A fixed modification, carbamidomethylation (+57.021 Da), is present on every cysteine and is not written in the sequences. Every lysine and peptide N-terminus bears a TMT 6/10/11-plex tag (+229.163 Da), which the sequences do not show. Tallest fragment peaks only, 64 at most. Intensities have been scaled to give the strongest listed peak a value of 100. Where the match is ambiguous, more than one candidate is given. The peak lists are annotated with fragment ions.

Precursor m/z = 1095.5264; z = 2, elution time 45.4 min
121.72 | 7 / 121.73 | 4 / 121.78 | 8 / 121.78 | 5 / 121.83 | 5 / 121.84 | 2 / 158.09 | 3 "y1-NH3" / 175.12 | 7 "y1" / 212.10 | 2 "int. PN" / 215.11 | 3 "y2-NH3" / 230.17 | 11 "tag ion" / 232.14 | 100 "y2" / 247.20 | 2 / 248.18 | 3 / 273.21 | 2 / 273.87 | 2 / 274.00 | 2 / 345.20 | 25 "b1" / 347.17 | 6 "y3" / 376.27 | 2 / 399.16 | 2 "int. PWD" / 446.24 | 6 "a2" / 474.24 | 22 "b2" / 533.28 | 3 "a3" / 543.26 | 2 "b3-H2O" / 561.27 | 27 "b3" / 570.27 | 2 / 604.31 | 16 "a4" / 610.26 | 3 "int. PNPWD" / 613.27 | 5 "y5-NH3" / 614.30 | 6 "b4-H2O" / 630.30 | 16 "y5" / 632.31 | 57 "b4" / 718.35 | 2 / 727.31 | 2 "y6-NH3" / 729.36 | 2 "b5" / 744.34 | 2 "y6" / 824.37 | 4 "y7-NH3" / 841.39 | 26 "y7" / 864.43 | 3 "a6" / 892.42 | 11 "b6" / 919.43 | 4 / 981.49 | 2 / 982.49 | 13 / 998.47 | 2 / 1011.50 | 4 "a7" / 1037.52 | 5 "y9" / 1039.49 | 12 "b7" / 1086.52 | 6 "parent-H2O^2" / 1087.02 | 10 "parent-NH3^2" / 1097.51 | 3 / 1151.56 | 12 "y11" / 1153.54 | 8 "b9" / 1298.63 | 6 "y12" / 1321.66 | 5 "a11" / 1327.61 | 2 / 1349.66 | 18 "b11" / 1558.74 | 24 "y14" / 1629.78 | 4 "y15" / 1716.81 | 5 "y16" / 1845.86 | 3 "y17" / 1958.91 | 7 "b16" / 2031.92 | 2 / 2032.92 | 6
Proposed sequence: DESAPYFGGPVPNPWDGR - 0.99
Modifications: only the fixed ones | Calculated mass: 2189.0381 Da | Matched intensity: 86% | Bond coverage: 14 of 17 | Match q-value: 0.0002 | Precursor neutral mass: 2189.038 Da

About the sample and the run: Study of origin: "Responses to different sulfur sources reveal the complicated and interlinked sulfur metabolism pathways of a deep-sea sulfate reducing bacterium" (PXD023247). The sample was sourced from Oceanidesulfovibrio marinus. Cells lysed by sonication in 8 M urea; reduced, alkylated, trypsin digested; TMT labelled, pooled; high-pH reverse-phase fractionation; nanoLC-MS/MS on Q Exactive Plus, NSI positive mode, data-dependent acquisition. Sample details: run type: fraction series; strain: CS1; material: cells. The proteins were cleaved with trypsin. The fragmentation method was HCD, and the measurements were made on Q Exactive Plus.